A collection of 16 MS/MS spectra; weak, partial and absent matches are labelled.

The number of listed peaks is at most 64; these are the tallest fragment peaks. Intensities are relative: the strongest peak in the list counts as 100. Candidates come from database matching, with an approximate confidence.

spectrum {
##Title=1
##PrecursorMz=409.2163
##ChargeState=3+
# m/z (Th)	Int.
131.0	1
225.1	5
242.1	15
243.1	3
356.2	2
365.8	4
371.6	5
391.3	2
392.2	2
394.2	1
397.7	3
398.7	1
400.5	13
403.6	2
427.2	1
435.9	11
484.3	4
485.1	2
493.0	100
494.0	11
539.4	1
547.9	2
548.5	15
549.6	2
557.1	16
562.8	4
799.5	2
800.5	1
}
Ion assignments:
484.3 → y8^2+
548.5 → y9^2+ +Q
Likeliest peptide: EQINISLDHR selected as M+1
Estimated confidence: 80%
Other candidates: something else (20%)

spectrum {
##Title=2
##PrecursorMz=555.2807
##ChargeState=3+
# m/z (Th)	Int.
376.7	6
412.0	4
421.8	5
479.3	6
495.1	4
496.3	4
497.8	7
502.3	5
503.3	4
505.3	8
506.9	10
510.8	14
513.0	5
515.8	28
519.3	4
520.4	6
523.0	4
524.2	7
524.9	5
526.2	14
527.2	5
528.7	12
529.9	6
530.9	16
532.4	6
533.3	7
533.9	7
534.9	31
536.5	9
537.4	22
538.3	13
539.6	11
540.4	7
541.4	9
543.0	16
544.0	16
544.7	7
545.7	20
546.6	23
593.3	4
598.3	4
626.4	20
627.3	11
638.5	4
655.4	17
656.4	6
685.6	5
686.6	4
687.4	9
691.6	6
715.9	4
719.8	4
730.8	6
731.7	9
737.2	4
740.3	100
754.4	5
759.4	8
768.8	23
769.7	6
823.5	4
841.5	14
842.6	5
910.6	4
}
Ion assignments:
479.3 → y5
626.4 → y6 +F
754.4 → y7 +K
841.5 → y8 +S
505.3 → y10^2+ +PA
691.6 → y13^2+ +EEN
740.3 → y14^2+ +P
541.4 → b4
655.4 → b5 +N
910.6 → b8 +PAS
759.4 → b14^2+
506.9 → b14^3+
510.8 → b9-H2O^2+
627.3 → y6 iso1
656.4 → b5 iso1
842.6 → y8 iso1
Likeliest peptide: [+57.0215]-KPEENPASKFSSASK
Estimated confidence: 45%
Other candidates: KPE[+57.0215]ENPASKFSSASK (10%); K[+57.0215]PEENPASKFSSASK (10%); KPEE[+57.0215]NPASKFSSASK (10%); something else (25%)
The peaks do not settle the modification site.

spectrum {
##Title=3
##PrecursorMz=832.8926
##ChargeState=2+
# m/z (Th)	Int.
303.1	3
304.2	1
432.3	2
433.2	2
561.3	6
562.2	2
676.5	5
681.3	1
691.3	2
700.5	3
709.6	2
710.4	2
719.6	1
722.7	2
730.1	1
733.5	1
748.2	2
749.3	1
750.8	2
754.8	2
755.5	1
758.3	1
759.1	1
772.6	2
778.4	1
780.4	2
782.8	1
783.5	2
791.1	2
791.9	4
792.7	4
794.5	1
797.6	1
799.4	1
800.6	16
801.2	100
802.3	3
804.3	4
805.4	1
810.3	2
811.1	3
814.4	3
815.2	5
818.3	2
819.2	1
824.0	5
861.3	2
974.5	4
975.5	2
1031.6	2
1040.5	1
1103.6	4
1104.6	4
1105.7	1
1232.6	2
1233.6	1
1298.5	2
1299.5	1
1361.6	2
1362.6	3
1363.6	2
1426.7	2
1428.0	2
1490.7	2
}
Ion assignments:
303.1 → y2 +KR
432.3 → y3 +E
561.3 → y4 +E
676.5 → y5 +D
804.3 → y6 +K
974.5 → y8 +GL
1103.6 → y9 +E
1232.6 → y10 +E
1361.6 → y11 +E
562.2 → b4
861.3 → b7 +EGL
1104.6 → b9 +KD
1362.6 → b11 +EE
824.0 → precursor-H2O^2+
805.4 → y6 iso1
975.5 → y8 iso1
1105.7 → b9 iso1
1363.6 → b11 iso1
Likeliest peptide: [+57.0215]-VM[+15.9949]EEEGLKDEEKR
Estimated confidence: 90%
Modifications: carbamidomethylation on the N-terminus and oxidation on M2
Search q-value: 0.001
Protein's organism: Mus musculus

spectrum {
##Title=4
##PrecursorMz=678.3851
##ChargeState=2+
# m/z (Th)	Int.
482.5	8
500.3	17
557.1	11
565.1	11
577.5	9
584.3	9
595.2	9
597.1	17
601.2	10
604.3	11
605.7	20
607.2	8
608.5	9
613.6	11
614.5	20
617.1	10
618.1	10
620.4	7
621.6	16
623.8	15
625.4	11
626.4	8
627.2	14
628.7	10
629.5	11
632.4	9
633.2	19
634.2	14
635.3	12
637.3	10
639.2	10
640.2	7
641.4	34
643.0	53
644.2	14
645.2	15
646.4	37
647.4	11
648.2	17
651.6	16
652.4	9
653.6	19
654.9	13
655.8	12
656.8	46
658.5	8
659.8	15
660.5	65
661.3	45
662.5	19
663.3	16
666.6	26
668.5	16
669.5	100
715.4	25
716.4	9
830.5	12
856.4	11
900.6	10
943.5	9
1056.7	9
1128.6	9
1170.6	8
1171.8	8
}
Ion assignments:
500.3 → y5
715.4 → y7 +SK
830.5 → y8 +D
943.5 → y9 +L
1056.7 → y10 +I
1170.6 → y11 +N
641.4 → b5
856.4 → b7 +SK
669.5 → precursor-H2O^2+
716.4 → y7 iso1
Likeliest peptide: [+57.0215]-KNILDSKPAANK
Estimated confidence: 35%
Other candidates: K[+57.0215]NILDSKPAANK (15%); something else (50%)
The peaks do not settle the modification site.

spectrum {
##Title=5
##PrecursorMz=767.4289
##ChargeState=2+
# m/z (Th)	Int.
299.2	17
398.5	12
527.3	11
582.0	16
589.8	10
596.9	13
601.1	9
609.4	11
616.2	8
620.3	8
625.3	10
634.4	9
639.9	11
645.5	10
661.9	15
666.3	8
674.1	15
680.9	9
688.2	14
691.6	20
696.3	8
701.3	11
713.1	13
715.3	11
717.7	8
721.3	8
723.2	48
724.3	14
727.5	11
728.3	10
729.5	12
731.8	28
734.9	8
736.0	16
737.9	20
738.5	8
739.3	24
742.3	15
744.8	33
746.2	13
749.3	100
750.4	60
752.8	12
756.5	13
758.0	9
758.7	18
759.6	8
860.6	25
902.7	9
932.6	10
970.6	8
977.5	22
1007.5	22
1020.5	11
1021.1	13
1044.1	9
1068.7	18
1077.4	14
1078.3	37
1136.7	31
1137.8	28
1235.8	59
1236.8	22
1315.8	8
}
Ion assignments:
860.6 → y7
1007.5 → y8 +F
1136.7 → y9 +E
1235.8 → y10 +V
299.2 → b2 +[+57.0215]-IK
398.5 → b3 +V
527.3 → b4 +E
932.6 → b7 +FEE
758.7 → precursor-H2O^2+
1137.8 → y9 iso1
1236.8 → y10 iso1
Likeliest peptide: [+57.0215]-IKVEFEELLQTK
Estimated confidence: 60%
Other candidates: IK[+57.0215]VEFEELLQTK (10%); something else (30%)
The peaks do not settle the modification site.

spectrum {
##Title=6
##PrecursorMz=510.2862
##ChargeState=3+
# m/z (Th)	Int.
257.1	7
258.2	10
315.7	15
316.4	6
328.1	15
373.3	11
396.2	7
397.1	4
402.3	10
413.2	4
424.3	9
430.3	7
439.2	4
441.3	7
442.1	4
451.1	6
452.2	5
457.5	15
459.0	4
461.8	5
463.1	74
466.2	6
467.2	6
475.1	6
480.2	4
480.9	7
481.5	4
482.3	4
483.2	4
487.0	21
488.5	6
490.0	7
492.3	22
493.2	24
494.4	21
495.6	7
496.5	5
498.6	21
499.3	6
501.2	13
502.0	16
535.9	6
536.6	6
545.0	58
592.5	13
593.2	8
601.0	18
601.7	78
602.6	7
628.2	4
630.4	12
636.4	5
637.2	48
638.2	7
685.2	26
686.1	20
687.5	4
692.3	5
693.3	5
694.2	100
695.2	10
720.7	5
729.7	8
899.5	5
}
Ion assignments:
402.3 → y3 +VRK
258.2 → y4^2+ +L
630.4 → y5 +D
315.7 → y5^2+
373.3 → y6^2+ +N[+0.9840]
430.3 → y7^2+ +N
545.0 → y9^2+ +TK
601.7 → y10^2+ +I
637.2 → y11^2+ +A
694.2 → y12^2+ +N
463.1 → y12^3+
487.0 → y13^3+ +A
257.1 → b3 +AAN
328.1 → b4 +A
441.3 → b5 +I
899.5 → b9
592.5 → y10-H2O^2+
424.3 → b5-NH3
Likeliest peptide: AANAITKNN[+0.9840]DLVRK
Estimated confidence: 85%
Other candidates: AANAITKN[+0.9840]NDLVRK (10%)
The peaks do not settle the modification site.
Modifications: deamidation on N9
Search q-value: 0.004
Protein's organism: Mus musculus

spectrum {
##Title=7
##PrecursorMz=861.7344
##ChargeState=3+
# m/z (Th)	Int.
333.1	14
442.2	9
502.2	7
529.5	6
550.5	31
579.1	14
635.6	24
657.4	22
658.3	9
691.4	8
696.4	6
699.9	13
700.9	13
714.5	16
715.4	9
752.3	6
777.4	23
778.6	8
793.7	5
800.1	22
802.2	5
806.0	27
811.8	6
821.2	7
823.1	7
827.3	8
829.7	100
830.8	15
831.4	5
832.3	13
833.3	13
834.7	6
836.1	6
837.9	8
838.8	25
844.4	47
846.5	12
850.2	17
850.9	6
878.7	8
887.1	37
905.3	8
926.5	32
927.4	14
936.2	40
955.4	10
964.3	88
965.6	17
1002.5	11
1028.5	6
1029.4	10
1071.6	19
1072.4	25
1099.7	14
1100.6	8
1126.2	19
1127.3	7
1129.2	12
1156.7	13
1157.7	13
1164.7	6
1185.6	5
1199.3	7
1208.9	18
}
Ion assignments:
777.4 → y7
1002.5 → y9 +PK
1099.7 → y10 +P
550.5 → y10^2+
1156.7 → y11 +G
579.1 → y11^2+
699.9 → y13^2+ +EL
829.7 → y16^2+ +GSD
887.1 → y17^2+ +N[+0.9840]
964.3 → y19^2+ +GP
1071.6 → y21^2+ +SK
1129.2 → y22^2+ +D
1164.7 → y23^2+ +A
806.0 → y24^3+ +S
442.2 → b5
529.5 → b6 +S
657.4 → b7 +K
926.5 → b10 +GPN[+0.9840]
1185.6 → b13 +GSD
1126.2 → b23^2+
1199.3 → y24-H2O^2+
696.4 → b8-H2O
965.6 → b11-H2O
714.5 → b8 or b15^2+
658.3 → b7 iso1
927.4 → b10 iso1
1100.6 → y10 iso1
Likeliest peptide: APSADSKGPN[+0.9840]GSDELGPPKNQSDSAR
Estimated confidence: 95%
Modifications: deamidation on N10
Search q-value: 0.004
Protein's organism: Mus musculus

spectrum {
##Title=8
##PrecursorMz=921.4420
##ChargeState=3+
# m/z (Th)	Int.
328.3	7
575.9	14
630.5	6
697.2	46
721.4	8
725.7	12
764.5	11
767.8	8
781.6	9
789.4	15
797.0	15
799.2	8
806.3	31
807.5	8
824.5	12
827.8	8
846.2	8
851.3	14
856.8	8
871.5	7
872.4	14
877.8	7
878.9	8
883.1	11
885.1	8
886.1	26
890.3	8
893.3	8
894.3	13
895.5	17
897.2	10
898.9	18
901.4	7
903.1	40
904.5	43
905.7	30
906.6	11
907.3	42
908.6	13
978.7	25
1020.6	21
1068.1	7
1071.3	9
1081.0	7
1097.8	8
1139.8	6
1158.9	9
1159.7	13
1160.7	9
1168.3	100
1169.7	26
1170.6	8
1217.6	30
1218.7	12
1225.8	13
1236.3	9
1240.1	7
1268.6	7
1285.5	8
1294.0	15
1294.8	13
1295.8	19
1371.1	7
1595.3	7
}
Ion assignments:
806.3 → y6
907.3 → y7 +T
1020.6 → y8 +I
1295.8 → y10 +QF
697.2 → y11^2+ +P
1168.3 → y19^2+
1217.6 → y20^2+ +V
883.1 → y22^3+ +LV
328.3 → b3 +DLV
781.6 → b7
1225.8 → b10 +WEE
871.5 → b15^2+
978.7 → b17^2+ +IT
764.5 → b7-NH3
1285.5 → b22-H2O^2+
725.7 → y12^2+ or b13-NH3^2+
807.5 → y6 iso1
Likeliest peptide: DLVVPEKWEESGPQFITNC[+57.0215]EEVR selected as M+1
Estimated confidence: 99%
Modifications: carbamidomethylation on C19
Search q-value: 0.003
Protein's organism: Mus musculus

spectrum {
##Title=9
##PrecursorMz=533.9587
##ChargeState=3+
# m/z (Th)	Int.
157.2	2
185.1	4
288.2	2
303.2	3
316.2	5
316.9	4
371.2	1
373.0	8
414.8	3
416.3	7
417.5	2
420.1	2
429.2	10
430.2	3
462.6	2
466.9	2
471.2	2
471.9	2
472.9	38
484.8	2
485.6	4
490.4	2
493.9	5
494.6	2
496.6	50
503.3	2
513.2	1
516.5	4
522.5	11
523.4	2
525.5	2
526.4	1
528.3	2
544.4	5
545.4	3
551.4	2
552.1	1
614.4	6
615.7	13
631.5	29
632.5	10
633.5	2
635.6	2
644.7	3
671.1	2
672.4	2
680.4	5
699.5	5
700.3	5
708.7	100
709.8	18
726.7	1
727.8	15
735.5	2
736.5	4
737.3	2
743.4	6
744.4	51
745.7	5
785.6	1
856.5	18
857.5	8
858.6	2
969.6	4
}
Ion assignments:
416.3 → y3 +QLR
544.4 → y4 +K
856.5 → y7 +LAQ
969.6 → y8 +I
485.6 → y8^2+
631.5 → b5
744.4 → b6 +I
157.2 → y1-H2O
417.5 → y3 iso1
632.5 → b5 iso1
Likeliest peptide: [+57.0215]-QEMANILAQKQLR
Estimated confidence: 55%
Other candidates: QEM[+57.0215]ANILAQKQLR (15%); something else (30%)
The peaks do not settle the modification site.

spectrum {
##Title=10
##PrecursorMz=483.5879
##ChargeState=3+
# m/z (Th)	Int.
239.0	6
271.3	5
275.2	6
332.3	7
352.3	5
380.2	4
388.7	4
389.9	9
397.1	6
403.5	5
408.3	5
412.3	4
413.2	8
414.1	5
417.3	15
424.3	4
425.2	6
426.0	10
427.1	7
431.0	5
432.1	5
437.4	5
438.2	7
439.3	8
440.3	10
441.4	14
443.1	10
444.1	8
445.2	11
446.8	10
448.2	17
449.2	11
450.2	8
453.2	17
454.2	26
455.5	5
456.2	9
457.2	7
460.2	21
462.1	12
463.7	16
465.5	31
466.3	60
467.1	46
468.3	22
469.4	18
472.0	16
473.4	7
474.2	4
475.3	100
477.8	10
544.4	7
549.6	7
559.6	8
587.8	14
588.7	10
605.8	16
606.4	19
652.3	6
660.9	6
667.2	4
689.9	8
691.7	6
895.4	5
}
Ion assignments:
275.2 → y2 +KK
544.4 → y4 +PD[+57.0215]
605.8 → y10^2+
239.0 → b2 +TH
352.3 → b3 +L
439.3 → b4 +S
388.7 → b7^2+ +LSH
453.2 → b8^2+ +E
587.8 → b10^2+ +PD[+57.0215]
477.8 → precursor-H2O^3+
Likeliest peptide: THLSLSHEPD[+57.0215]KK
Estimated confidence: 25%
Other candidates: THLSLSH[+57.0215]EPDKK (5%); something else (70%)
The peaks do not settle the modification site.

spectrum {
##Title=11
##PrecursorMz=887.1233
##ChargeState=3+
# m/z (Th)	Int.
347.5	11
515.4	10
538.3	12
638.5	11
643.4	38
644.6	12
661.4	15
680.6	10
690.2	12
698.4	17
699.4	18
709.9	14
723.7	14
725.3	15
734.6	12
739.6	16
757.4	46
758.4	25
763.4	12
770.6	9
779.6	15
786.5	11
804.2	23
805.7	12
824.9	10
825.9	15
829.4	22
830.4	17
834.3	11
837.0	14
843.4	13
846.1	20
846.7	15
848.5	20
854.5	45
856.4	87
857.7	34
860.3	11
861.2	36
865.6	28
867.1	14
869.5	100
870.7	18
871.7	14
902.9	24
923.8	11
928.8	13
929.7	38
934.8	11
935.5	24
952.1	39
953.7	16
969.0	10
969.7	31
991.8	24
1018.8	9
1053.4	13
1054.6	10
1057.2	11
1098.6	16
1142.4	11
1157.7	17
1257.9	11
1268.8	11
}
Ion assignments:
643.4 → y6
757.4 → y7 +N
856.4 → y8 +V
969.7 → y9 +I
1098.6 → y10 +E
1268.8 → y12 +GL
804.2 → y15^2+ +PLQ
854.5 → y16^2+ +T
734.6 → b8
1053.4 → b11 +AFT
902.9 → b18^2+
952.1 → b19^2+ +V
644.6 → y6 iso1
758.4 → y7 iso1
Likeliest peptide: [+57.0215]-SSGTASSVAFTPLQGLEIVNPQAAEK
Estimated confidence: 70%
Other candidates: something else (30%)

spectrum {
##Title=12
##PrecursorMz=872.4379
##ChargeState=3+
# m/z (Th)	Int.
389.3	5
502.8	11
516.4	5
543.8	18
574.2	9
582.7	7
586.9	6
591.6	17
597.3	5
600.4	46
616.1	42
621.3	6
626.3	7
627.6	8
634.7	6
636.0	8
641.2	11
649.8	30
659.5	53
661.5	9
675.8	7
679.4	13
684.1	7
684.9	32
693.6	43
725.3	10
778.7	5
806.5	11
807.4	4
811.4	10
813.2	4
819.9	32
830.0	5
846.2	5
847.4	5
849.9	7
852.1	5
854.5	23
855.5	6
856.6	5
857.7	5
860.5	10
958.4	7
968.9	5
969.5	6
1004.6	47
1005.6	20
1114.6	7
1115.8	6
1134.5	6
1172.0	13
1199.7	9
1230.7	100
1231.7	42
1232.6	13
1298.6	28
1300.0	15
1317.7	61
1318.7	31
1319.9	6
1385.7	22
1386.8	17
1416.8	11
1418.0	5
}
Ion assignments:
516.4 → y4
679.4 → y5 +Y
1004.6 → y8 +PEV
502.8 → y8^2+
1230.7 → y10 +PE
616.1 → y10^2+
1317.7 → y11 +S
659.5 → y11^2+
1416.8 → y12 +V
389.3 → b3 +C[+71.0371]VD
574.2 → b5 +GK
958.4 → b9
543.8 → b10^2+ +Q
1199.7 → b11 +L
600.4 → b11^2+
1298.6 → b12 +V
649.8 → b12^2+
1385.7 → b13 +S
693.6 → b13^2+
806.5 → b15^2+ +PE
811.4 → b8-H2O
591.6 → b11-H2O^2+
1172.0 → y21^2+ or b21^2+
1005.6 → y8 iso1
1231.7 → y10 iso1
1318.7 → y11 iso1
1386.8 → b13 iso1
1418.0 → y12 iso1
Likeliest peptide: C[+71.0371]VDGKGPTEQLVSPEPEVYEIVR
Estimated confidence: 70%
Other candidates: something else (30%)

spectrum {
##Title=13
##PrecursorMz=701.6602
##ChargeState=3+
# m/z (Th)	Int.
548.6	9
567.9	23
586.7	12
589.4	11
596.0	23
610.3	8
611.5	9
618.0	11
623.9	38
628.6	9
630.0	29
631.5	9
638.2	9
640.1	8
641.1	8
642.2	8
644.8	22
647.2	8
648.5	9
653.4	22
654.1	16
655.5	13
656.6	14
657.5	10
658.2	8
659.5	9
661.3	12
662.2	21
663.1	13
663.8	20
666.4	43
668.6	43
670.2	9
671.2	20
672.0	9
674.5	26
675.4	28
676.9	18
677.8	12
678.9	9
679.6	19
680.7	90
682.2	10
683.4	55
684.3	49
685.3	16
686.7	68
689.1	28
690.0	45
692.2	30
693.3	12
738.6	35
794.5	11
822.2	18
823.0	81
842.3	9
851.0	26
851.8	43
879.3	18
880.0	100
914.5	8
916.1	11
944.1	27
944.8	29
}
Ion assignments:
647.2 → y6
596.0 → y10^2+
653.4 → y11^2+ +D
738.6 → y13^2+ +GL
944.1 → y18^2+
Likeliest peptide: DTEGGPAGLDSRNE[+57.0215]DAGTKR
Estimated confidence: 20%
Other candidates: DTEGGPAGLDSRNEDAGTK[+57.0215]R (10%); DTEGGPAGLDSRNED[+57.0215]AGTKR (5%); something else (65%)
The peaks do not settle the modification site.

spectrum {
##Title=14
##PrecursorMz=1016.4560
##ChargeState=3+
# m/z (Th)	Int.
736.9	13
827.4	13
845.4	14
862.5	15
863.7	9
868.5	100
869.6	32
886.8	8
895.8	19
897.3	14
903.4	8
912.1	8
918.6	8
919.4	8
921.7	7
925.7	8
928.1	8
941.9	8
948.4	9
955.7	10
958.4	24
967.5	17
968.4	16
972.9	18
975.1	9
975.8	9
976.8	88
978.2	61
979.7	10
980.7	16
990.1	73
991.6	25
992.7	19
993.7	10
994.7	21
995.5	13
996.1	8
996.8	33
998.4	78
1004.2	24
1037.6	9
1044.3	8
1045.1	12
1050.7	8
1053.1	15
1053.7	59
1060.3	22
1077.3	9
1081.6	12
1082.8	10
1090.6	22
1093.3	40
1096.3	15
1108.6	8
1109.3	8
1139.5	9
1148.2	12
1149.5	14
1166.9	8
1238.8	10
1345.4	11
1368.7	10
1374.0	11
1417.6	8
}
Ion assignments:
868.5 → y8
996.8 → y9 +Q
1166.9 → y11 +AV
1093.3 → y22^2+
886.8 → y26^3+
976.8 → b20^2+
1345.4 → b27^2+
1149.5 → y11-NH3
1109.3 → b10-H2O
928.1 → b20-H3PO4^2+
869.6 → y8 iso1
Likeliest peptide: SQSSDTEQPS[+79.9663]PTSGGGKVAAVQPPEEGPSR
Estimated confidence: 30%
Other candidates: S[+79.9663]QSSDTEQPSPTSGGGKVAAVQPPEEGPSR (10%); SQSSDTEQPSPTS[+79.9663]GGGKVAAVQPPEEGPSR (10%); SQSS[+79.9663]DTEQPSPTSGGGKVAAVQPPEEGPSR (5%); something else (45%)
The peaks do not settle the modification site.

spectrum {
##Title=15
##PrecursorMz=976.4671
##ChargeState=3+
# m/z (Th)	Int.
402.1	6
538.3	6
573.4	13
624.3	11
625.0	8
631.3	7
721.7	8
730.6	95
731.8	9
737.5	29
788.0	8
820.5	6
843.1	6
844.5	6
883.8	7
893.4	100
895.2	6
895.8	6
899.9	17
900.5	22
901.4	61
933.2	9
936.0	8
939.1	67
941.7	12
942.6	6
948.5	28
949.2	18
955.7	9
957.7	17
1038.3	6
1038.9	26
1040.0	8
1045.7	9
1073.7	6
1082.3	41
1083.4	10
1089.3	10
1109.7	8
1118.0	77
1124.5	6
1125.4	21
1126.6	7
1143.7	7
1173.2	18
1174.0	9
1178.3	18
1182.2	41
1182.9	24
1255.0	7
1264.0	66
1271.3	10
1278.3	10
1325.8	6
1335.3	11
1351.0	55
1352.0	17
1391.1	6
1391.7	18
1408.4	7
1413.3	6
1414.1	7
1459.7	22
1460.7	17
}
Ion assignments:
573.4 → y5
624.3 → y10^2+
1459.7 → y12 +PD
730.6 → y12^2+
788.0 → y13^2+ +D
893.4 → y15^2+ +PL
1038.9 → y17^2+ +YQ
1082.3 → y18^2+ +S
1118.0 → y19^2+ +A
1182.2 → y20^2+ +E
1264.0 → y21^2+ +Y
1351.0 → y22^2+ +C[+71.0371]
939.1 → y23^3+ +N
402.1 → b3 +INC[+71.0371]
1143.7 → b9
1178.3 → b19^2+
1278.3 → b21^2+ +LS
1391.1 → b23^2+ +LI
941.7 → y8-H2O
1173.2 → y20-H2O^2+
1125.4 → b9-H2O
1126.6 → b9-H2O iso1
1460.7 → y12 iso1
Likeliest peptide: INC[+71.0371]YEASYQPLDPDKC[+57.0215]DRDLSLIK
Estimated confidence: 90%
Modifications: propionamide on C3 and carbamidomethylation on C16
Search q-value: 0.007
Protein's organism: Mus musculus

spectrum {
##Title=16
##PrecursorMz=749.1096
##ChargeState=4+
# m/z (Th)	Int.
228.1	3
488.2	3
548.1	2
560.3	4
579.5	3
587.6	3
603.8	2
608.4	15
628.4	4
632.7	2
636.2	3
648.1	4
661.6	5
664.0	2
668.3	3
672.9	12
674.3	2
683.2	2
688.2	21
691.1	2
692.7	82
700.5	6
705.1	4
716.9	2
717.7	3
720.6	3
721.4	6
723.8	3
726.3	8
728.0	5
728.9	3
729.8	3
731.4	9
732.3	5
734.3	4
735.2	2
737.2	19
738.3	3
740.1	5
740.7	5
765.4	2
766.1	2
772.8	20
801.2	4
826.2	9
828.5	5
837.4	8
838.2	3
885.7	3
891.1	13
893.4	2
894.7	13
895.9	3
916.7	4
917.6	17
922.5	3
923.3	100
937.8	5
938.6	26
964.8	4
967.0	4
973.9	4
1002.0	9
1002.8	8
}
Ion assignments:
488.2 → y4
700.5 → y6 +LV
828.5 → y7 +K
737.2 → y14^2+
772.8 → y15^2+ +A
837.4 → y16^2+ +E
894.7 → y17^2+ +D
1002.0 → y20^2+ +GAS
228.1 → b2 +LN
826.2 → b15^2+
Likeliest peptide: LNPH[+57.0215]KDNDGASDEAEEGGSQGKLVEALR
Estimated confidence: 25%
Other candidates: [+57.0215]-LNPHKDNDGASDEAEEGGSQGKLVEALR (20%); LNPHKDND[+57.0215]GASDEAEEGGSQGKLVEALR (10%); LNPHKD[+57.0215]NDGASDEAEEGGSQGKLVEALR (5%); something else (40%)
The peaks do not settle the modification site.

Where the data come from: Biological source: Mus musculus. Protein digestion was performed with trypsin. Data acquired on LTQ Orbitrap. Expect fragment mass errors of up to 0.5 m/z.